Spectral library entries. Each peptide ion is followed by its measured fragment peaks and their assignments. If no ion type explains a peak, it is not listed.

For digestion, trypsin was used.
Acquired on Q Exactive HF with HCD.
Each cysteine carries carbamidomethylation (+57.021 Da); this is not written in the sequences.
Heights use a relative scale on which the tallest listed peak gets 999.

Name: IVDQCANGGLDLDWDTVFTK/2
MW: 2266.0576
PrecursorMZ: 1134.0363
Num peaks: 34
101.072 599 immonium Q
120.081 447 immonium F
129.103 373 y1-H2O
130.087 208 y1-NH3
133.043 125 immonium C(cam)
147.113 354 y1
159.092 217 immonium W
185.165 619 a2
201.124 165 internal TV
213.160 618 b2
228.135 118 internal GGL
243.109 250 internal ANG
244.093 459 internal DQ
248.161 405 y2
289.097 108 internal QC
328.187 244 b3
342.177 743 internal NGGL
343.162 235 internal VDQ
395.229 999 y3
404.124 280 internal DQC
456.245 213 b4
475.161 103 internal DQCA
494.298 252 y4
595.345 364 y5
616.276 146 b5
710.372 266 y6
896.452 371 y7
1011.479 285 y8
1124.564 199 y9
1239.590 236 y10
1409.694 123 y12
1466.717 265 y13
1580.761 176 y14
1651.799 107 y15
Confidence: 0.90

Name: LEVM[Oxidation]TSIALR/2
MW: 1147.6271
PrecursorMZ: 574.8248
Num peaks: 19
102.055 216 immonium E
112.087 89 immonium R-NH3
158.093 153 y1-NH3
175.119 999 y1
215.139 735 a2
243.134 889 b2
288.203 122 y2
342.202 118 b3
359.240 170 y3
395.218 100 y7-H2O^2+
444.752 98 y8-H2O^2+
472.324 135 y4
559.357 320 y5
590.288 88 b5
660.404 698 y6
743.441 373 y7-CH4SO
807.439 321 y7
842.509 362 y8-CH4SO
906.508 215 y8
Confidence: 0.99